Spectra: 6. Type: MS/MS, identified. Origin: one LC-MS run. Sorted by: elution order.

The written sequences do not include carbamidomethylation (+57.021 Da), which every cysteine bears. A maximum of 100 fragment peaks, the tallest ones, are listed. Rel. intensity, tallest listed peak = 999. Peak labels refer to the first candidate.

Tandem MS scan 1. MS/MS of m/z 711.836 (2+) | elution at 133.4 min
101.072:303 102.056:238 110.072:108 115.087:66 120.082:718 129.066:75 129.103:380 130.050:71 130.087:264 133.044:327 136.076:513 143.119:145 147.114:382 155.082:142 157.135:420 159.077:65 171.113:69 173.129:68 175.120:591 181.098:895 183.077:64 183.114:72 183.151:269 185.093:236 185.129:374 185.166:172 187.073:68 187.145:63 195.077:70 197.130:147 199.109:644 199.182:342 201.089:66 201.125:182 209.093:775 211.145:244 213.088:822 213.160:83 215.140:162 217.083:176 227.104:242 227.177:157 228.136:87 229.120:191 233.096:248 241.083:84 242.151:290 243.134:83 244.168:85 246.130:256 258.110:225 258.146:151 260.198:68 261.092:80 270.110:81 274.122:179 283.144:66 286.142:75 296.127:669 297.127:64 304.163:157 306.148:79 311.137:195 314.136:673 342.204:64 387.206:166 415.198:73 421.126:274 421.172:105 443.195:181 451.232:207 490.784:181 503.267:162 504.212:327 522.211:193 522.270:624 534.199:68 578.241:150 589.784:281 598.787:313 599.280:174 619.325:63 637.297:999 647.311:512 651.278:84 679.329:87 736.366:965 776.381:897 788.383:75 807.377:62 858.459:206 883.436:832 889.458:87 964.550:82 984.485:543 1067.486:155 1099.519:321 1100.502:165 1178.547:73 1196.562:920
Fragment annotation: {"175.120": "y1 +R", "304.163": "y2 +E", "451.232": "y3 +F", "522.270": "y4 +A", "637.297": "y5 +D", "736.366": "y6 +V", "883.436": "y7 +F", "984.485": "y8 +T", "1099.519": "y9 +D", "1196.562": "y10 +P", "598.787": "y10(2+)", "647.311": "y11(2+) +P", "227.104": "b2 +Q[Deamidated]P", "1178.547": "y10-H2O", "589.784": "y10-H2O(2+)", "209.093": "b2-H2O", "306.148": "b3-H2O", "421.172": "b4-H2O", "102.056": "a1", "199.109": "a2", "286.142": "internal VDA", "296.127": "internal PDT-H2O", "314.136": "internal PDT", "120.082": "F immonium"}
Best candidate: Q[Deamidated]PPDTFVDAFER [99%]
Matched intensity: 44%

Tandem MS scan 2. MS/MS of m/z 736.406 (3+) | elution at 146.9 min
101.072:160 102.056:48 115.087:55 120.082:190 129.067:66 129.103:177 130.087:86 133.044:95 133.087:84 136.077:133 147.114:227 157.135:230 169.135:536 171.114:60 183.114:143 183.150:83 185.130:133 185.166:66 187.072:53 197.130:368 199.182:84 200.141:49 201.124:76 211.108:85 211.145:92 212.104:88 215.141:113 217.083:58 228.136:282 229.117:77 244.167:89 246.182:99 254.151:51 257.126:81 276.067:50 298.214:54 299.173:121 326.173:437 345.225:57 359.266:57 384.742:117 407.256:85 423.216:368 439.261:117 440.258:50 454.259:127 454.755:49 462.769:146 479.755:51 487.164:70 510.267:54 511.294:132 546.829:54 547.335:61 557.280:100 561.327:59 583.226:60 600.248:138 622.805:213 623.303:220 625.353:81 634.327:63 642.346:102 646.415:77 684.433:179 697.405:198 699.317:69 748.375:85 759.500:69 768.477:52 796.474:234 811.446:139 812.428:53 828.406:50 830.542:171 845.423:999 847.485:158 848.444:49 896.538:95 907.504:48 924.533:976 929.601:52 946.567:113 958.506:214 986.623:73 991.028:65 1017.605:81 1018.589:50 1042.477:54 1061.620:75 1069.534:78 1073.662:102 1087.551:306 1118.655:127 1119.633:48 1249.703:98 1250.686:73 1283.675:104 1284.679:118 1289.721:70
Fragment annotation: {"147.114": "y1 +K", "246.182": "y2 +V", "359.266": "y3 +L", "634.327": "y5 +CN[Deamidated]", "748.375": "y6 +N", "845.423": "y7 +P", "423.216": "y7(2+)", "958.506": "y8 +L", "479.755": "y8(2+)", "1087.551": "y9 +E", "1283.675": "y11 +PV", "642.346": "y11(2+)", "228.136": "b2 +LN", "299.173": "b3 +A", "697.405": "b6 +LRE", "796.474": "b7 +V", "924.533": "b8 +Q", "462.769": "b8(2+)", "511.294": "b9(2+) +P", "1249.703": "b11 +VE", "625.353": "b11(2+)", "129.103": "y1-H2O", "130.087": "y1-NH3", "1069.534": "y9-H2O", "211.108": "b2-NH3", "907.504": "b8-NH3", "454.259": "b8-NH3(2+)", "200.141": "a2", "768.477": "a7", "896.538": "a8", "157.135": "internal AL-CO", "169.135": "internal PV-CO", "183.150": "internal LP-CO", "185.130": "internal AL", "197.130": "internal PV", "211.145": "internal LP", "212.104": "internal PN", "276.067": "internal CN[Deamidated]", "326.173": "internal PVE", "439.261": "internal PVEL", "487.164": "internal PNCN[Deamidated]", "600.248": "internal PNCN[Deamidated]L", "699.317": "internal PNCN[Deamidated]LV", "101.072": "Q immonium", "102.056": "E immonium", "133.044": "C(cam) immonium", "1284.679": "y11 13C"}
Best candidate: LNALREVQPVELPNCN[Deamidated]LVK [95%]
Matched intensity: 65%

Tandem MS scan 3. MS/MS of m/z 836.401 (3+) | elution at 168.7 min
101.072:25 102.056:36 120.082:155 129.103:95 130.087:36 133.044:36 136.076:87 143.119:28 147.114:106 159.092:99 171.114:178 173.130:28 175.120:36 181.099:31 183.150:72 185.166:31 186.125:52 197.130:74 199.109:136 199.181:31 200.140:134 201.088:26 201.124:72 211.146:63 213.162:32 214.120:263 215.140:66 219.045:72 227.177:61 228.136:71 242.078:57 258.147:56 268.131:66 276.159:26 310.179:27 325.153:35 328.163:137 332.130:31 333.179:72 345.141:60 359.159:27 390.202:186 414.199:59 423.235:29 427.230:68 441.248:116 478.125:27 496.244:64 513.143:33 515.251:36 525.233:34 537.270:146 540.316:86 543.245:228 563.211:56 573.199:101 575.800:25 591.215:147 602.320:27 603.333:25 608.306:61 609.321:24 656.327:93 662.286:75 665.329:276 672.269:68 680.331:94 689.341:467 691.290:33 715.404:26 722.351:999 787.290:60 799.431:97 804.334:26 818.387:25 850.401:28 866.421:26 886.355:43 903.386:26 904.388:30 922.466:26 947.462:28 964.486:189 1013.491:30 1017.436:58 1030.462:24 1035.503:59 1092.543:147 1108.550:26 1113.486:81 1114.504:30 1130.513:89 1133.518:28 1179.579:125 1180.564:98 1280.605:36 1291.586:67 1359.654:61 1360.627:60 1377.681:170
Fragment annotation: {"147.114": "y1 +K", "276.159": "y2 +E", "333.179": "y3 +G", "390.202": "y4 +G", "537.270": "y5 +F", "608.306": "y6 +A", "665.329": "y7 +G", "722.351": "y8 +G", "964.486": "y10 +EI", "1035.503": "y11 +A", "1092.543": "y12 +G", "1179.579": "y13 +S", "1280.605": "y14 +T", "1377.681": "y15 +P", "689.341": "y15(2+)", "804.334": "b8", "903.386": "b9 +V", "1017.436": "b10 +N", "1130.513": "b11 +I", "129.103": "y1-H2O", "130.087": "y1-NH3", "258.147": "y2-H2O", "947.462": "y10-NH3", "1359.654": "y15-H2O", "1360.627": "y15-NH3", "680.331": "y15-H2O(2+)", "242.078": "b3-H2O", "787.290": "b8-NH3", "886.355": "b9-NH3", "1113.486": "b11-NH3", "143.119": "internal GI-CO", "171.114": "internal GI", "181.099": "internal PT-H2O", "183.150": "internal IP-CO", "185.166": "internal IV-CO", "186.125": "internal VN-CO", "199.109": "internal PT", "200.140": "internal NI-CO", "201.088": "internal AE", "211.146": "internal IP", "213.162": "internal IV", "214.120": "internal VN", "228.136": "internal NI", "345.141": "internal SGAE", "414.199": "internal PTSGA", "543.245": "internal PTSGAE", "102.056": "E immonium", "120.082": "F immonium", "133.044": "C(cam) immonium", "904.388": "b9 13C"}
Best candidate: GSDCGIVN[Deamidated]VNIPTSGAEIGGAFGGEK [98%]
Matched intensity: 68%

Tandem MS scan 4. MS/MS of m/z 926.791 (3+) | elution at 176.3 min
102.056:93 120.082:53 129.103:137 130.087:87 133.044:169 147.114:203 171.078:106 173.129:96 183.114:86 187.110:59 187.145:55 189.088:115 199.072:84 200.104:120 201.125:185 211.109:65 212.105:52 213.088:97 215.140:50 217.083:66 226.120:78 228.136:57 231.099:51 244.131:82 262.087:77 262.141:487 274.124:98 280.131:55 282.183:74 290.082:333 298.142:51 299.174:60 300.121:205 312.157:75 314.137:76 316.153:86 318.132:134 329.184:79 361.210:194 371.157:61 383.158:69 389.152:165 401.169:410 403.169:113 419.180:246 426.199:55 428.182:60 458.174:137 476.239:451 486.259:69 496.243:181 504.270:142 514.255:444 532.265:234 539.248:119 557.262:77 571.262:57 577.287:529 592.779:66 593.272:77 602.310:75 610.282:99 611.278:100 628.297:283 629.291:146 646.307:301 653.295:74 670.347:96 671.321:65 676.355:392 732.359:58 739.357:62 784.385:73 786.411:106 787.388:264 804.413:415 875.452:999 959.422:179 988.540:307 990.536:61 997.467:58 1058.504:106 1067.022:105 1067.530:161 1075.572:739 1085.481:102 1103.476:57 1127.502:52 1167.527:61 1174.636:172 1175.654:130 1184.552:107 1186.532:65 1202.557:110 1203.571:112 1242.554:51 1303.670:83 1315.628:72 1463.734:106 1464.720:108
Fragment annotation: {"147.114": "y1 +K", "262.141": "y2 +D", "361.210": "y3 +V", "476.239": "y4 +D", "577.287": "y5 +T", "676.355": "y6 +V", "804.413": "y7 +Q", "875.452": "y8 +A", "988.540": "y9 +L", "1075.572": "y10 +S", "1174.636": "y11 +V", "1303.670": "y12 +Q[Deamidated]", "732.359": "y13(2+) +C", "1067.022": "y20(2+)", "189.088": "b2 +TS", "318.132": "b3 +E", "419.180": "b4 +T", "532.265": "b5 +I", "646.307": "b6 +N", "1202.557": "b12", "1315.628": "b13 +I", "129.103": "y1-H2O", "130.087": "y1-NH3", "244.131": "y2-H2O", "786.411": "y7-H2O", "787.388": "y7-NH3", "486.259": "y9-NH3(2+)", "1058.504": "y20-NH3(2+)", "171.078": "b2-H2O", "300.121": "b3-H2O", "401.169": "b4-H2O", "514.255": "b5-H2O", "628.297": "b6-H2O", "1085.481": "b11-H2O", "1184.552": "b12-H2O", "504.270": "a5", "173.129": "internal SL-CO", "183.114": "internal SL-H2O", "187.110": "internal SV", "187.145": "internal TI-CO", "199.072": "internal SE-H2O", "200.104": "internal AQ", "201.125": "internal SL", "212.105": "internal NP", "213.088": "internal ET-H2O", "215.140": "internal TI", "217.083": "internal SE", "228.136": "internal IN", "231.099": "internal ET", "262.087": "internal CQ[Deamidated]-CO", "274.124": "internal IC", "290.082": "internal CQ[Deamidated]", "298.142": "internal Q[Deamidated]VS-H2O", "299.174": "internal AQV", "314.137": "internal PTD", "316.153": "internal Q[Deamidated]VS", "329.184": "internal TIN", "371.157": "internal PTDG", "389.152": "internal CQ[Deamidated]V", "403.169": "internal ICQ[Deamidated]", "428.182": "internal NPTD", "557.262": "internal PTDGSV", "102.056": "E immonium", "133.044": "C(cam) immonium", "1067.530": "y20(2+) 13C", "1203.571": "b12 13C"}
Best candidate: TSETINPTDGSVICQ[Deamidated]VSLAQVTDVDK [99%]
Matched intensity: 81%

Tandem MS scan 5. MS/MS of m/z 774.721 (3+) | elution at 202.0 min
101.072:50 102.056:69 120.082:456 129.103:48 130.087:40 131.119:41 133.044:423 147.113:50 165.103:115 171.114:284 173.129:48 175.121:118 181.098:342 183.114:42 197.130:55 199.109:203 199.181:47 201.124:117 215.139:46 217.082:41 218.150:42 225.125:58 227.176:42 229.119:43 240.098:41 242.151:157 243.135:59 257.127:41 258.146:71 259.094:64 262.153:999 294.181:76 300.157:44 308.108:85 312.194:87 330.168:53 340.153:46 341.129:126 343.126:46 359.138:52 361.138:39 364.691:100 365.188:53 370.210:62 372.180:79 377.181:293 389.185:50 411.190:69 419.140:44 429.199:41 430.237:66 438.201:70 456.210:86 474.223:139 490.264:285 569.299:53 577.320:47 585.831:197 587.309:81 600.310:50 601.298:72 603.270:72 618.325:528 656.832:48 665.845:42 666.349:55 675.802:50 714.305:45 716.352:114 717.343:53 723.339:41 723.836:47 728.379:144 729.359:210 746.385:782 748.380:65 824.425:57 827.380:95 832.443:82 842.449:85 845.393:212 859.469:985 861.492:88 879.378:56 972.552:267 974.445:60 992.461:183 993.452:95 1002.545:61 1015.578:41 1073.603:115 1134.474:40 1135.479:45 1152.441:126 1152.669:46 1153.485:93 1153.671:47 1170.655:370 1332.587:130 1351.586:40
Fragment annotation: {"175.121": "y1 +R", "262.153": "y2 +S", "377.181": "y3 +D", "490.264": "y4 +L", "618.325": "y5 +Q", "746.385": "y6 +Q", "859.469": "y7 +L", "430.237": "y7(2+)", "972.552": "y8 +I", "1073.603": "y9 +T", "1170.655": "y10 +P", "585.831": "y10(2+)", "665.845": "y11(2+) +C", "171.114": "b2 +IG", "258.146": "b3 +S", "474.223": "b5 +SE", "587.309": "b6 +L", "716.352": "b7 +Q[Deamidated]", "845.393": "b8 +E", "992.461": "b9 +F", "600.310": "y5-H2O", "601.298": "y5-NH3", "728.379": "y6-H2O", "729.359": "y6-NH3", "364.691": "y6-H2O(2+)", "842.449": "y7-NH3", "577.320": "y10-NH3(2+)", "456.210": "b5-H2O", "569.299": "b6-H2O", "827.380": "b8-H2O", "974.445": "b9-H2O", "1134.474": "b10-H2O", "1332.587": "b12-H2O", "181.098": "internal PT-H2O", "197.130": "internal TI-H2O", "199.109": "internal PT", "199.181": "internal IL-CO", "201.124": "internal LD-CO", "215.139": "internal TI", "217.082": "internal SE", "225.125": "internal EL-H2O", "227.176": "internal IL", "229.119": "internal LD", "242.151": "internal LQ", "243.135": "internal EL", "257.127": "internal QQ", "259.094": "internal Q[Deamidated]E", "294.181": "internal PTI-H2O", "308.108": "internal FC", "312.194": "internal PTI", "330.168": "internal SEL", "341.129": "internal CPT-H2O", "359.138": "internal CPT", "361.138": "internal GSSE", "370.210": "internal LQQ", "372.180": "internal ELQ[Deamidated]", "101.072": "Q immonium", "102.056": "E immonium", "120.082": "F immonium", "133.044": "C(cam) immonium", "666.349": "y11(2+) 13C", "1135.479": "b10-H2O 13C"}
Best candidate: IGSSELQ[Deamidated]EFCPTILQQLDSR [99%]
Matched intensity: 83%

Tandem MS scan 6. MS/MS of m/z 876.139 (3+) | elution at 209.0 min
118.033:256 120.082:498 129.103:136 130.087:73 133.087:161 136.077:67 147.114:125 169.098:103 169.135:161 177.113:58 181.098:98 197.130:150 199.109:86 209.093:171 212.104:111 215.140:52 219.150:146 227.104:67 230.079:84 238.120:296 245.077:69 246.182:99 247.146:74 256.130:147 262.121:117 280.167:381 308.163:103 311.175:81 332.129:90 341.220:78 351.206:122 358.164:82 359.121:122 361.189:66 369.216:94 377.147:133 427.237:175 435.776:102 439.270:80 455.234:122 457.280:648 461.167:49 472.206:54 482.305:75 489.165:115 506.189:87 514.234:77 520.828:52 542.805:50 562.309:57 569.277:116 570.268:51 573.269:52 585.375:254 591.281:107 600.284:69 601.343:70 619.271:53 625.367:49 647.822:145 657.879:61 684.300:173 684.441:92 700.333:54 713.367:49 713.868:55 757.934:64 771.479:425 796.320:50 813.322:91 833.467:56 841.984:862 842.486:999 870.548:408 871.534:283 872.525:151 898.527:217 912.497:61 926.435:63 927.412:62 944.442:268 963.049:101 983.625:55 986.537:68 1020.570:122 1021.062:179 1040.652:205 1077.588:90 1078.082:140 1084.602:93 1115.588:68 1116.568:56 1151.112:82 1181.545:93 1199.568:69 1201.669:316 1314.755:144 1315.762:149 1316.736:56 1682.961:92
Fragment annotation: {"147.114": "y1 +K", "246.182": "y2 +V", "871.534": "y8", "1201.669": "y11 +CGI", "601.343": "y11(2+)", "1314.755": "y12 +L", "657.879": "y12(2+)", "757.934": "y14(2+) +SI", "1682.961": "y16 +PA", "841.984": "y16(2+)", "898.527": "y17(2+) +L", "963.049": "y18(2+) +E", "1020.570": "y19(2+) +D", "1077.588": "y20(2+) +N", "1151.112": "y21(2+) +F", "227.104": "b2 +EP", "944.442": "b8", "1199.568": "b11 +PAS", "129.103": "y1-H2O", "130.087": "y1-NH3", "833.467": "y16-NH3(2+)", "209.093": "b2-H2O", "308.163": "b3-H2O", "455.234": "b4-H2O", "569.277": "b5-H2O", "684.300": "b6-H2O", "926.435": "b8-H2O", "927.412": "b8-NH3", "1181.545": "b11-H2O", "199.109": "a2", "238.120": "internal PAS-H2O", "256.130": "internal PAS", "358.164": "internal DEL", "359.121": "internal NDE", "361.189": "internal VFN", "369.216": "internal LPAS", "377.147": "internal FND", "472.206": "internal NDEL", "506.189": "internal FNDE", "573.269": "internal PVFND", "120.082": "F immonium", "842.486": "y16(2+) 13C", "1078.082": "y20(2+) 13C", "1315.762": "y12 13C"}
Best candidate: EPVFNDELPASILCGIVSVKPN[Deamidated]VK [99%]
Matched intensity: 51%

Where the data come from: Biological source: Homo sapiens. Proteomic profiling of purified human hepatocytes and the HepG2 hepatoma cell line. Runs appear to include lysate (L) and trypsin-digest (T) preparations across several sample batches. Sample conditions: method: Q Exactive, LC-MS/MS. Digested with trypsin. Fragmentation: HCD.